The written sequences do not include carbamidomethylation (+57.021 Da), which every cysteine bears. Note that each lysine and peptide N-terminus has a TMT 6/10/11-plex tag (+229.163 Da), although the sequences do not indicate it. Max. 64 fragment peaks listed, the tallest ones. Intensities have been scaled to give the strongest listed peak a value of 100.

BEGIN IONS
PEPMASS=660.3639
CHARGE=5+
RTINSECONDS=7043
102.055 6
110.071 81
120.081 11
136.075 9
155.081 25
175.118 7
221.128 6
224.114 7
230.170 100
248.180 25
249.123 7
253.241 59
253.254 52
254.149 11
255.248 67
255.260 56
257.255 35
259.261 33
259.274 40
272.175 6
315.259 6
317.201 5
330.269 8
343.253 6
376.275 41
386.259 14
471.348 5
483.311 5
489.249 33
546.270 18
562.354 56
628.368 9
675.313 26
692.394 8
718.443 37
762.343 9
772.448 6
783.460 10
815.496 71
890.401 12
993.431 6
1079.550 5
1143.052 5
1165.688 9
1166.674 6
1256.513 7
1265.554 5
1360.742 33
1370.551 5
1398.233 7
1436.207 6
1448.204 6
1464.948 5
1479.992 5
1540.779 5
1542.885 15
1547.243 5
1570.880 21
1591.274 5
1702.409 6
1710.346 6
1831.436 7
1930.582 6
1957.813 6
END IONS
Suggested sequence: SGDGESQIKPIHTFYINHPGVWK
Assignment confidence: confident, 99%
PTMs: only the fixed ones
Precursor error: -2.5 ppm
Share of listed intensity explained: 49%
Cleavages seen: 12 of 22
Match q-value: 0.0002
Measured neutral mass: 3296.783 Da
Annotation:
m/z 376.275: y1
m/z 562.354: y2
m/z 718.443: y4
m/z 815.496: y5
m/z 317.201: b1
m/z 489.249: b3
m/z 546.270: b4
m/z 675.313: b5
m/z 762.343: b6
m/z 890.401: b7
m/z 1360.742: b9
m/z 1570.880: b11
m/z 1542.885: a11
m/z 254.149: int PGV
m/z 102.055: immonium E
m/z 110.071: immonium H
m/z 120.081: immonium F
m/z 136.075: immonium Y
m/z 230.170: tag ion

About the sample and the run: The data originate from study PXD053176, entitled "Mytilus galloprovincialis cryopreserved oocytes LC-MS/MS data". Organism(s): Mytilus galloprovincialis. The study tests how two cryoprotectants, dimethyl sulfoxide and ethylene glycol, affect Mediterranean mussel oocytes, either alone with flash freezing or followed by monitored slow freezing, against seawater controls. Oocytes from four females were split into five treatments. The 20 samples were TMT-labelled and pooled, so each run holds a mix of conditions. Recorded for this sample: material: oocytes; multiplexed conditions: seawater control, DMSO 1.5 M, ethylene glycol 1.5 M, each cryoprotectant with flash freezing or monitored slow freezing; fraction: 7. The proteins were cleaved with trypsin. Analysis was carried out on LTQ Orbitrap Elite.